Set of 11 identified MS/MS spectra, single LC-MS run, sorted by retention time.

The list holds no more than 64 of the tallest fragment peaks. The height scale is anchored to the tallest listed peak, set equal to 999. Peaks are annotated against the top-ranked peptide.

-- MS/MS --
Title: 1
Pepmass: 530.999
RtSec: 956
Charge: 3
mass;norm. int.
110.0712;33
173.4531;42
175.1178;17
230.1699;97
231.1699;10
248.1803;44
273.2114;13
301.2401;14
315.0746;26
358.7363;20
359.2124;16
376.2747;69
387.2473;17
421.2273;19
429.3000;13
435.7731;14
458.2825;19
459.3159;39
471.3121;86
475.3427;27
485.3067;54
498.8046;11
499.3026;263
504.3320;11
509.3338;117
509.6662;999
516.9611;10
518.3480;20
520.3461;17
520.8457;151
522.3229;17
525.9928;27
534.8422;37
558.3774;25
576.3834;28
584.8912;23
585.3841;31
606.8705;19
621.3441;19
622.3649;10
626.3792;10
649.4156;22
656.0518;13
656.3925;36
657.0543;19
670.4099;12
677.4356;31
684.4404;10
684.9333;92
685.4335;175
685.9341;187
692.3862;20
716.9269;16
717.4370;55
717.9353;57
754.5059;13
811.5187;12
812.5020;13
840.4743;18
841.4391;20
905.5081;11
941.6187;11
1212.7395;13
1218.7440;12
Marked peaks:
376.27 y1 +K(+229.16)
359.21 b1 +(+229.16)-E
358.74 b2^2+ +K(+229.16)
387.25 b3^2+ +G
435.77 b4^2+ +P
485.31 b5^2+ +V
534.84 b6^2+ +V
558.38 y3-64
811.52 y6-64
509.67 precursor-64^3+
230.17 cleaved tag
Proposed sequence: (+229.16)-EK(+229.16)GPVVM(+15.99)K(+229.16)
Estimated probability: 0.90
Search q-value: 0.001; Precursor neutral mass: 1589.975 Da

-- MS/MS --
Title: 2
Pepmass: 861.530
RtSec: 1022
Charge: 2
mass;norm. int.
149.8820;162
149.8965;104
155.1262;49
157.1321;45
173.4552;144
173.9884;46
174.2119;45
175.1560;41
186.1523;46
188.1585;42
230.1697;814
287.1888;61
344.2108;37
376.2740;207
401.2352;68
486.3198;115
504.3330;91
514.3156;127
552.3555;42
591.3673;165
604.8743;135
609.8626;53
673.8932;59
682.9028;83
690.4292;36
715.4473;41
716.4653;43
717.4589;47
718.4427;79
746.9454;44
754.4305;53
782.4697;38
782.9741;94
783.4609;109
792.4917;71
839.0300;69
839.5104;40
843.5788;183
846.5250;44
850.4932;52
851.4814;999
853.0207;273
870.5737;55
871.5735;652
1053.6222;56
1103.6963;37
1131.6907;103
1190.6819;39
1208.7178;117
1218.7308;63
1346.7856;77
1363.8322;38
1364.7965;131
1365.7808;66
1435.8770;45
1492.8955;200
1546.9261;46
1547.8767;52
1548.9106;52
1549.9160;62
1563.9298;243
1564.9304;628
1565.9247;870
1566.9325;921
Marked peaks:
376.27 y1 +K(+229.16)
504.33 y2 +Q
591.37 y3 +S
754.43 y4 +Y
851.48 y5 +P
1208.72 y6 +K(+229.16)
604.87 y6^2+
1435.88 y9 +GGI
718.44 y9^2+
287.19 b1 +(+229.16)-G
344.21 b2 +G
401.24 b3 +G
514.32 b4 +I
871.57 b5 +K(+229.16)
1131.69 b7 +PY
1218.73 b8 +S
609.86 b8^2+
1346.79 b9 +Q
673.89 b9^2+
486.32 y2-18
843.58 a5
1103.70 a7
853.02 precursor-17^2+
230.17 cleaved tag
Proposed sequence: (+229.16)-GGGIK(+229.16)PYSQK(+229.16)
Estimated probability: 0.99
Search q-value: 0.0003; Precursor neutral mass: 1721.045 Da

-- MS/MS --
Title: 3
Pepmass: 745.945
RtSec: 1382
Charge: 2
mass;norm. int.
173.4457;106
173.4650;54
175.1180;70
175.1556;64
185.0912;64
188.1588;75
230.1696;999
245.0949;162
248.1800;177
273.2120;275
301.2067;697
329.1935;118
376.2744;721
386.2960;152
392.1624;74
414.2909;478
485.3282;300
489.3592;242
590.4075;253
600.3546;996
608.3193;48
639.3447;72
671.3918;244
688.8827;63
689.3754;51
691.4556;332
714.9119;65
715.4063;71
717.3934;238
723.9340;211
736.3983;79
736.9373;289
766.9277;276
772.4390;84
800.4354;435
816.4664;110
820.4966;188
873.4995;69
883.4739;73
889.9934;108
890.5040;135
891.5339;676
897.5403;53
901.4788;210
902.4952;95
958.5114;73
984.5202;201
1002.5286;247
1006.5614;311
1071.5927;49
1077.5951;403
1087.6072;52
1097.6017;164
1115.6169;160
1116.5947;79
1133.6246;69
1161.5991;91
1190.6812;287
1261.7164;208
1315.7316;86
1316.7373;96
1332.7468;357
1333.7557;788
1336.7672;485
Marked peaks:
376.27 y1 +K(+229.16)
489.36 y2 +I
590.41 y3 +T
691.46 y4 +T
820.50 y5 +E
891.53 y6 +A
1006.56 y7 +D
1077.60 y8 +A
1190.68 y9 +L
301.21 b1 +(+229.16)-A
414.29 b2 +L
485.33 b3 +A
600.35 b4 +D
671.39 b5 +A
800.44 b6 +E
901.48 b7 +T
1002.53 b8 +T
1115.62 b9 +I
883.47 b7-18
984.52 b8-18
1097.60 b9-18
273.21 a1
386.30 a2
772.44 a6
736.94 precursor-18^2+
230.17 cleaved tag
Proposed sequence: (+229.16)-ALADAETTIK(+229.16)
Estimated probability: 0.99
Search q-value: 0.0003; Precursor neutral mass: 1489.875 Da

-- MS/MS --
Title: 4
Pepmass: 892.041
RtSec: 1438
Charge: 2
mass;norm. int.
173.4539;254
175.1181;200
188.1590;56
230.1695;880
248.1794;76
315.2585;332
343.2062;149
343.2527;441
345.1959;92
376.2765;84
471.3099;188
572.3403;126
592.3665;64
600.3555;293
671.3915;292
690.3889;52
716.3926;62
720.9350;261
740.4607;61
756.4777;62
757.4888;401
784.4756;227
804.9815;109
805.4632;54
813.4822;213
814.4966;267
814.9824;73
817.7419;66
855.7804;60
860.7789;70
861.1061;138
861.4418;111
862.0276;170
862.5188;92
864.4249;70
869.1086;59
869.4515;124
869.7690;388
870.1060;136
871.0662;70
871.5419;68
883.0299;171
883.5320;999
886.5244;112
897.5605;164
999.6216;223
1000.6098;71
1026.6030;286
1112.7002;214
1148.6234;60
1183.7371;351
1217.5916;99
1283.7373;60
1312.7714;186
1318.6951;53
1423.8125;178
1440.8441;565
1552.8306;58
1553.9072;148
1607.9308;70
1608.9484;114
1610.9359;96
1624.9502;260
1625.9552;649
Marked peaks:
175.12 y1 +R
343.21 y3 +PA
757.49 y5 +GK(+229.16)
886.52 y6 +E
999.62 y7 +L
1112.70 y8 +L
1183.74 y9 +A
592.37 y9^2+
1312.77 y10 +E
1440.84 y11 +Q
343.25 b1 +(+229.16)-I
471.31 b2 +Q
600.36 b3 +E
671.39 b4 +A
784.48 b5 +L
897.56 b6 +L
1026.60 b7 +E
720.94 b9^2+ +GK(+229.16)
1608.95 b11 +PA
804.98 b11^2+
740.46 y5-17
1423.81 y11-17
315.26 a1
756.48 a5
883.03 precursor-18^2+
883.53 precursor-17^2+
230.17 cleaved tag
Proposed sequence: (+229.16)-IQEALLEGK(+229.16)PAR
Estimated probability: 0.99
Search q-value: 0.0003; Precursor neutral mass: 1782.067 Da

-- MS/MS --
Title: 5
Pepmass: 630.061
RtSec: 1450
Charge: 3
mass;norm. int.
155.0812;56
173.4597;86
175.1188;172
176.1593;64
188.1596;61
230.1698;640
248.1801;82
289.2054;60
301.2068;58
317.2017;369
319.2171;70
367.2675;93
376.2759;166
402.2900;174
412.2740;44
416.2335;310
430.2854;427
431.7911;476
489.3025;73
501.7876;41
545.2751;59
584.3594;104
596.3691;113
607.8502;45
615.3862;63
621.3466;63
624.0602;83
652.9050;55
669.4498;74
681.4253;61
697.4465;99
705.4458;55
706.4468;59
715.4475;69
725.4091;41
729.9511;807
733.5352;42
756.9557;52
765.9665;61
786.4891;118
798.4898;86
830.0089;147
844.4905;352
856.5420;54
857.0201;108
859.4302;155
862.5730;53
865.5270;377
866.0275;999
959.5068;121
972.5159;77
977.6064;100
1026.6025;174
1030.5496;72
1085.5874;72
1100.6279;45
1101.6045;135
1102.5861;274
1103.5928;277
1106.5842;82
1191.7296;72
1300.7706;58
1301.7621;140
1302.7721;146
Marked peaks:
376.28 y1 +K(+229.16)
733.54 y2 +K(+229.16)
367.27 y2^2+
862.57 y3 +E
431.79 y3^2+
977.61 y4 +D
489.30 y4^2+
1191.73 y6 +TI
596.37 y6^2+
652.91 y7^2+ +I
681.43 y8^2+ +G
729.95 y9^2+ +P
786.49 y10^2+ +L
317.20 b1 +(+229.16)-S
430.29 b2 +L
584.36 b4 +PG
697.45 b5 +I
798.49 b6 +T
1026.60 b8 +ID
756.96 b10^2+ +EK(+229.16)
412.27 b2-18
289.21 a1
402.29 a2
669.45 a5
624.06 precursor-18^3+
230.17 cleaved tag
Proposed sequence: (+229.16)-SLPGITIDEK(+229.16)K(+229.16)
Estimated probability: 0.99
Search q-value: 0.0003; Precursor neutral mass: 1887.161 Da

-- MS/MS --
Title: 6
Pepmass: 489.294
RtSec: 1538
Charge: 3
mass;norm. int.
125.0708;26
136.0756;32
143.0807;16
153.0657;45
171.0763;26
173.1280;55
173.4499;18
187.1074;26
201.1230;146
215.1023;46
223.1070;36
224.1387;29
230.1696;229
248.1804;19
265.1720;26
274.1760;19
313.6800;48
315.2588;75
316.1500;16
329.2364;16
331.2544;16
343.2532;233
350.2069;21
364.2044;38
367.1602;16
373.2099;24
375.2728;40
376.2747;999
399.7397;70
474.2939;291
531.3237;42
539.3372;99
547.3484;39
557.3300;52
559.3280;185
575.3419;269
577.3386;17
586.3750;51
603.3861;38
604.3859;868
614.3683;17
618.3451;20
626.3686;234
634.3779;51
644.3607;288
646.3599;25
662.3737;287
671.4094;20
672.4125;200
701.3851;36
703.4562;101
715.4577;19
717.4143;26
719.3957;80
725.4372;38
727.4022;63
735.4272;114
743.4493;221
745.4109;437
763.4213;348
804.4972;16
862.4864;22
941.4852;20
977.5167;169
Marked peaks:
376.27 y1 +K(+229.16)
604.39 y3 +DI
703.46 y4 +V
804.50 y5 +T
343.25 b1 +(+229.16)-I
474.29 b2 +M
575.34 b3 +T
662.37 b4 +S
763.42 b5 +T
862.49 b6 +V
977.52 b7 +D
586.38 y3-18
557.33 b3-18
644.36 b4-18
745.41 b5-18
315.26 a1
547.35 a3
634.38 a4
735.43 a5
173.13 int(TV-28)
187.11 int(VD-28)
201.12 int(TV)
215.10 int(VD)
316.15 int(TVD)
230.17 cleaved tag
Proposed sequence: (+229.16)-IMTSTVDIK(+229.16)
Estimated probability: 0.99
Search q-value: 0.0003; Precursor neutral mass: 1464.860 Da

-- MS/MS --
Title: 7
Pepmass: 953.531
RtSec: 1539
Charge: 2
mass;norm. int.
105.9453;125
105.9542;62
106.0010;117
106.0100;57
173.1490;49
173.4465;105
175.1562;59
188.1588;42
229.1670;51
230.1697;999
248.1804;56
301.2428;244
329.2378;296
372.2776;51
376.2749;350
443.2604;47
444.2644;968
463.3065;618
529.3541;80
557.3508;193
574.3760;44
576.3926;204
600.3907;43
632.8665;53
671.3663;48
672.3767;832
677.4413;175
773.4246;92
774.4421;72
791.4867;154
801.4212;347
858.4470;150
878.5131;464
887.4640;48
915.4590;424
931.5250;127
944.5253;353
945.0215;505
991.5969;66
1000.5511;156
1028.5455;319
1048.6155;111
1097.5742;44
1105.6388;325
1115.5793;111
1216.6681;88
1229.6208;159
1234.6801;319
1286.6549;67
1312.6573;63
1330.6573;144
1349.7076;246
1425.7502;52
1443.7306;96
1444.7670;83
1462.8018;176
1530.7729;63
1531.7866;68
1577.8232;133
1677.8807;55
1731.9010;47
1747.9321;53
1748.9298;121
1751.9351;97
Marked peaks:
376.27 y1 +K(+229.16)
463.31 y2 +S
576.39 y3 +I
677.44 y4 +T
791.49 y5 +N
878.51 y6 +S
991.60 y7 +I
1048.62 y8 +G
1105.64 y9 +G
1234.68 y10 +E
1349.71 y11 +D
1462.80 y12 +I
1577.82 y13 +D
329.24 b1 +(+229.16)-V
444.26 b2 +D
557.35 b3 +I
672.38 b4 +D
801.42 b5 +E
858.45 b6 +G
915.46 b7 +G
1028.55 b8 +I
1115.58 b9 +S
1229.62 b10 +N
1330.66 b11 +T
1530.77 b13 +IS
1216.67 y10-18
1444.77 y12-18
1097.57 b9-18
1312.66 b11-18
1425.75 b12-18
301.24 a1
529.35 a3
773.42 a5
887.46 a7
1000.55 a8
944.53 precursor-18^2+
945.02 precursor-17^2+
230.17 cleaved tag
1531.79 b13 isotope
Proposed sequence: (+229.16)-VDIDEGGISNTISK(+229.16)
Estimated probability: 0.99
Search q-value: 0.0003; Precursor neutral mass: 1905.047 Da

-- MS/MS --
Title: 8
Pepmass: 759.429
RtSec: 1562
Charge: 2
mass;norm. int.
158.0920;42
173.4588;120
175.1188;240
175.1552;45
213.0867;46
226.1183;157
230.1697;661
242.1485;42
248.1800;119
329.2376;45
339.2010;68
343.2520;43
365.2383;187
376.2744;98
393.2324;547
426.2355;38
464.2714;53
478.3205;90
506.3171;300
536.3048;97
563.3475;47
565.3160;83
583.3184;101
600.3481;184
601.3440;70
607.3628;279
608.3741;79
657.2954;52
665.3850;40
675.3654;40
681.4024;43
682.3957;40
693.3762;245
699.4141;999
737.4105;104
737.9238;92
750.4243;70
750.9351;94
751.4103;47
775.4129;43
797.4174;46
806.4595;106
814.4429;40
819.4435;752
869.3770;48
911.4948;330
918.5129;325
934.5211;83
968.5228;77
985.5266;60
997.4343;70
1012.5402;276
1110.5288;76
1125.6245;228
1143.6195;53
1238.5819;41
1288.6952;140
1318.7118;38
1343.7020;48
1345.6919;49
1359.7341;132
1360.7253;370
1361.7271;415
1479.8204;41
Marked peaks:
175.12 y1 +R
600.35 y5
699.41 y6 +V
814.44 y7 +D
911.49 y8 +P
1012.54 y9 +T
1125.62 y10 +I
393.23 b1 +(+229.16)-Y
506.32 b2 +I
607.36 b3 +T
819.44 b5 +PD
918.51 b6 +V
1143.62 b8 +PQ
158.09 y1-17
583.32 y5-17
681.40 y6-18
797.42 y7-17
365.24 a1
478.32 a2
750.42 precursor-18^2+
213.09 int(PD)
226.12 int(PQ)
242.15 int(QL)
339.20 int(PQL)
426.24 int(PQLS)
230.17 cleaved tag
Proposed sequence: (+229.16)-YITPDVPQLSR
Estimated probability: 0.99
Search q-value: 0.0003; Precursor neutral mass: 1516.843 Da

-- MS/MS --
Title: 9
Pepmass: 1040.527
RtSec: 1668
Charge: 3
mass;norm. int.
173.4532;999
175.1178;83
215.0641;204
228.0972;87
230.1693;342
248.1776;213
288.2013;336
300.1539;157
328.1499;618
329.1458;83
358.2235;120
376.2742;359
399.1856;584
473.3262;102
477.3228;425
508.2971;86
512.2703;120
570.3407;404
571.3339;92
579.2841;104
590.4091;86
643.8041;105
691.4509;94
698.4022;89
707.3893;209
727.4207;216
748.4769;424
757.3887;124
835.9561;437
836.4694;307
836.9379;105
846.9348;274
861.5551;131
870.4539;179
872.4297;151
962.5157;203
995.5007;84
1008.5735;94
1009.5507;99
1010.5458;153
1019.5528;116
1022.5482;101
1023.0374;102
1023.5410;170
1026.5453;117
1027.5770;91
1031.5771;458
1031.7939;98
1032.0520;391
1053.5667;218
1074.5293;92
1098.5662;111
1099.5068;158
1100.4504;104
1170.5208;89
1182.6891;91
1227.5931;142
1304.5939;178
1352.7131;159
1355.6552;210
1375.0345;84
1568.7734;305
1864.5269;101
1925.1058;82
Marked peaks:
376.27 y1 +K(+229.16)
477.32 y2 +T
590.41 y3 +I
691.45 y4 +T
748.48 y5 +G
861.56 y6 +I
1182.69 y9 +SSF
1023.54 y18^2+
872.43 b6
1074.53 b8 +TT
1304.59 b10 +TE
230.17 cleaved tag
Proposed sequence: (+229.16)-SPQTNDTTTEGTSSATESSFIGTITK(+229.16)
Estimated probability: 0.90
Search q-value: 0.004; Precursor neutral mass: 3118.559 Da

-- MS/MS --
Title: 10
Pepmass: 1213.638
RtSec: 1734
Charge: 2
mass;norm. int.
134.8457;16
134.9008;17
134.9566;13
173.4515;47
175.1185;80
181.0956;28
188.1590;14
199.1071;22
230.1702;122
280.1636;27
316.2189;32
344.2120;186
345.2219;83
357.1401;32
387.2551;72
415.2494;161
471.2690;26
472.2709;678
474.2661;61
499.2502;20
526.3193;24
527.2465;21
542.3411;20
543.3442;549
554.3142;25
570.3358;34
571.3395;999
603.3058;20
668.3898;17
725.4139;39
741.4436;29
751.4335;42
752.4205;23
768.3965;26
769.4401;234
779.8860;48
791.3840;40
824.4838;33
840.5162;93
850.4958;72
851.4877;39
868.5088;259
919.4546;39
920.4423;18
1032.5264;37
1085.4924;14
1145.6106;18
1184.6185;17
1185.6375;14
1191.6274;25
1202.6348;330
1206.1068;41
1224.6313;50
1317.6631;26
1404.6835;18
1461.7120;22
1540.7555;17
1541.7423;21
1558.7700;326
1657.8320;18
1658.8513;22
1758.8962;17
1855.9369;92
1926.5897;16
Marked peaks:
175.12 y1 +R
345.22 y3 +AV
474.27 y4 +E
603.31 y5 +E
791.38 y7 +ST
919.45 y8 +Q
1032.53 y9 +L
1145.61 y10 +L
1202.63 y11 +G
1317.66 y12 +D
1404.68 y13 +S
1461.71 y14 +G
1558.77 y15 +P
779.89 y15^2+
1657.83 y16 +V
1758.90 y17 +T
1855.94 y18 +P
344.21 b1 +(+229.16)-N
415.25 b2 +A
472.27 b3 +G
571.34 b4 +V
668.39 b5 +P
769.44 b6 +T
868.51 b7 +V
1224.63 b11
1184.62 y11-18
1540.76 y15-18
1541.74 y15-17
554.31 b4-17
751.43 b6-18
752.42 b6-17
850.50 b7-18
851.49 b7-17
316.22 a1
387.26 a2
543.34 a4
741.44 a6
840.52 a7
181.10 int(PT-18)
199.11 int(PT)
357.14 int(PGSD)
527.25 int(PGSDGL)
230.17 cleaved tag
Proposed sequence: (+229.16)-NAGVPTVPGSDGLLQSTEEAVR
Estimated probability: 0.99
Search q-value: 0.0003; Precursor neutral mass: 2425.261 Da

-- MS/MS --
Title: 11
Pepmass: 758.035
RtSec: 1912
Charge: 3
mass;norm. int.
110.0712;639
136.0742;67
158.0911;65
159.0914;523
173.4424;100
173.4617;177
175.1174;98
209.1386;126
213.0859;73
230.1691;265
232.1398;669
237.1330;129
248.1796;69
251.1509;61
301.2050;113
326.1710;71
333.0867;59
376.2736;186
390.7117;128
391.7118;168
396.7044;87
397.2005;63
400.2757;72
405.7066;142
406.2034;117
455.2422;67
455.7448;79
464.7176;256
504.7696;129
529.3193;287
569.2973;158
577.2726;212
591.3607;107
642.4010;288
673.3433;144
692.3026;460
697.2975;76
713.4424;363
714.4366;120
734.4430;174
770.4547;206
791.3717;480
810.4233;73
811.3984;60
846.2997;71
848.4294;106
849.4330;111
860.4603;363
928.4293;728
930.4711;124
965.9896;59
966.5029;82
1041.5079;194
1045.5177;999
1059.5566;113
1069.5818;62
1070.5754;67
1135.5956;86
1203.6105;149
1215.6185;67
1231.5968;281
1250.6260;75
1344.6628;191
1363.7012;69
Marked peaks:
175.12 y1 +R
232.14 y2 +G
577.27 y5 +VMD
692.30 y6 +D
791.37 y7 +V
928.43 y8 +H
464.72 y8^2+
1041.51 y9 +I
301.21 b1 +(+229.16)-A
400.28 b2 +V
529.32 b3 +E
642.40 b4 +L
713.44 b5 +A
770.45 b6 +G
1045.52 b8 +C(+57.02)D
1231.60 b9 +W
1344.66 b10 +I
848.43 b13^2+ +HVD
158.09 y1-17
209.14 int(HV-28)
237.13 int(HV)
251.15 int(IH)
333.09 int(GC(+57.02)D)
110.07 Imm-H
159.09 Imm-W
230.17 cleaved tag
Proposed sequence: (+229.16)-AVELAGC(+57.02)DWIHVDVMDGR
Estimated probability: 0.90
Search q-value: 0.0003; Protein: Ribulose-5-phosphate-3-epimerase, chloroplastic (RPE, Q9SAU2); Precursor neutral mass: 2271.083 Da

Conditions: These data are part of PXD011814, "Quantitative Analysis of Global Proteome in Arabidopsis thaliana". Taxonomy: Arabidopsis thaliana. Liquid nitrogen grinding, urea lysis, TCA precipitation, trypsin digestion, TMT 6-plex labelling, high pH RP-HPLC into 18 fractions, nanoLC-MS/MS on Q Exactive with EASY-nLC 1000. The sample: material: seedling. Protease used: trypsin. How were the spectra acquired? On Q Exactive, using HCD.